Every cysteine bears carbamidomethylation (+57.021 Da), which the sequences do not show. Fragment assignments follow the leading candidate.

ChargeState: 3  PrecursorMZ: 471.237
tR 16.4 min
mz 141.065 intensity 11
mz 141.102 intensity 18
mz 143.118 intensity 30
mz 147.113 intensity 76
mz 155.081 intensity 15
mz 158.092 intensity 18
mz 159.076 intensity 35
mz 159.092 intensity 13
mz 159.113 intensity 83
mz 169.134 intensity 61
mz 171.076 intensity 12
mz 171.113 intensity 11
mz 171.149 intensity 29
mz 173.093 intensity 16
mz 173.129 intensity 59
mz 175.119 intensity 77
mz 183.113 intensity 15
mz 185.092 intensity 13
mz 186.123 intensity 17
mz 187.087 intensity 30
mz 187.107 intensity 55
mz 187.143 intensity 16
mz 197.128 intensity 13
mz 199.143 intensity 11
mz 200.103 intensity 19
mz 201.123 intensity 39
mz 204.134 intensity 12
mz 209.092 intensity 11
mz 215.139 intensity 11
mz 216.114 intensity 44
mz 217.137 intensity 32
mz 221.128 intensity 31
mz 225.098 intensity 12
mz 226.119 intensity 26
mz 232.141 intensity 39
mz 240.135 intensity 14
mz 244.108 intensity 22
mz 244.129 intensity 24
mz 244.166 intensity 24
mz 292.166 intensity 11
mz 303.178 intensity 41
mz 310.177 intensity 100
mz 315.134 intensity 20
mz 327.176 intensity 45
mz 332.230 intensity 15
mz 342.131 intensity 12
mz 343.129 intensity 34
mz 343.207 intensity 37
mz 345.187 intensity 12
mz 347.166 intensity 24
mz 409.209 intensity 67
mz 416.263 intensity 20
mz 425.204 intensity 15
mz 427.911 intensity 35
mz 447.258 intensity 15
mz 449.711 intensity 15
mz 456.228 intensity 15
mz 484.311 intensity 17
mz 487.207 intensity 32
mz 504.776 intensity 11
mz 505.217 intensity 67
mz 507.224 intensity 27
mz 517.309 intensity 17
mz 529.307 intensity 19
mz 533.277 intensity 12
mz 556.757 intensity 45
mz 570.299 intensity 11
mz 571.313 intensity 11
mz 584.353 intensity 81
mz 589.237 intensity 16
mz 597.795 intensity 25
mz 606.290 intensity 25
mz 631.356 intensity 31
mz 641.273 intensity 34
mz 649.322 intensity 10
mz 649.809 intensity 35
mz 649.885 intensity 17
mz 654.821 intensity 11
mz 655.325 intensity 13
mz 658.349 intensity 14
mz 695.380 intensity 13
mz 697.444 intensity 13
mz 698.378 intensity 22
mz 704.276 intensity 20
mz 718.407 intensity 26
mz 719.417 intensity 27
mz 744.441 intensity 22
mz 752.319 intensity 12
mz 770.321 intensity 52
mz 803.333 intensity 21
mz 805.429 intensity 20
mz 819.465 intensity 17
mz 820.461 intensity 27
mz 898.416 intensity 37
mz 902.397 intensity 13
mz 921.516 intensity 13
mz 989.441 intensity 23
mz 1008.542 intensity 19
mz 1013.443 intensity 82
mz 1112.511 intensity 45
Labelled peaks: 147.113 (y1); 173.129 (a2); 183.113 (b2-18); 201.123 (b2); 292.166 (y2-18); 310.177 (y2); 425.204 (y3); 449.711 (y7^2); 507.224 (y8^2); 556.757 (y9^2); 606.290 (y10^2); 641.273 (y5); 649.809 (y11^2); 770.321 (y6); 898.416 (y7); 1013.443 (y8); 1112.511 (y9)
Sequence: ISVVDKESEDYK, almost certain
Molecular formula: C61H98N14O24 | Calculated mass: 1410.6878 Da | Intensity explained: 26% | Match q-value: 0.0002 | Precursor neutral mass: 1410.689 Da | Order not shown by the fragments: S8-E9

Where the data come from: The biological material was derived from Arabidopsis thaliana. Sample details: strain: Columbia-0; material: germinating seeds; genotype: wild type; extract: total protein, chloroform/methanol precipitation, tryptic digest. Protein cleavage by trypsin. Data were collected with HCD fragmentation on Q Exactive HF.